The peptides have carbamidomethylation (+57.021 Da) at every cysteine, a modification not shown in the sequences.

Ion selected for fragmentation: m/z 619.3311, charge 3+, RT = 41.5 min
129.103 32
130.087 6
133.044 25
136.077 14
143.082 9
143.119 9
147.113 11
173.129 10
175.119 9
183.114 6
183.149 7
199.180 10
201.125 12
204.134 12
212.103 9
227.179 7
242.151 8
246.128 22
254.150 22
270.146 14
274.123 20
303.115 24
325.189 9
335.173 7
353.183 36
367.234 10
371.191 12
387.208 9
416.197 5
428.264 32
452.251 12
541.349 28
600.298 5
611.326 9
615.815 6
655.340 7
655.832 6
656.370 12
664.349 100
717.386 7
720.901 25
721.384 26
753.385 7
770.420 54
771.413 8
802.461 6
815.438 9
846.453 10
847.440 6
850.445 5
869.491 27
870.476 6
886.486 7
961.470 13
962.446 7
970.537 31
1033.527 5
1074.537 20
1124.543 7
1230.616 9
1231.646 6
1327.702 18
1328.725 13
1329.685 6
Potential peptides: {"AACLLPK[Formyl]LDELRDEGK": "highly likely, 90%"}
Modifications: formylation on K7; Theoretical neutral mass: 1854.9509 Da; Mass error: +11.0 ppm; Share of listed intensity explained: 38%; Backbone bonds with an ion: 10 of 15; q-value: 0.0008; Organism: Homo sapiens; Observed mass: 1854.971 Da; Residues the ladder does not order: D9-E10, L11-E14
Fragment ions:
129.10	y1-H2O
130.09	y1-NH3
133.04	imm C(cam)
143.08	b2
147.11	y1
204.13	y2
303.12	b3
367.23	internal LPK[Formyl]
387.21	internal CLL
416.20	b4
615.82	y10^2
655.34	y11-H2O^2
655.83	y11-NH3^2
664.35	y11^2
717.39	y6
720.90	y12^2
753.39	b13-H2O^2
961.47	y8
1074.54	y9
1230.62	y10
1327.70	y11

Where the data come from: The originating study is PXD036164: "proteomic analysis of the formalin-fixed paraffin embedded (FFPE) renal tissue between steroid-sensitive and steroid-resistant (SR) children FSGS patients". Sample: Homo sapiens. Recorded for this sample: material: kidney biopsy, formalin-fixed paraffin-embedded; clinical group: focal segmental glomerulosclerosis (children). The proteins had been digested by trypsin. Note that the data were acquired on Q Exactive HF with HCD fragmentation.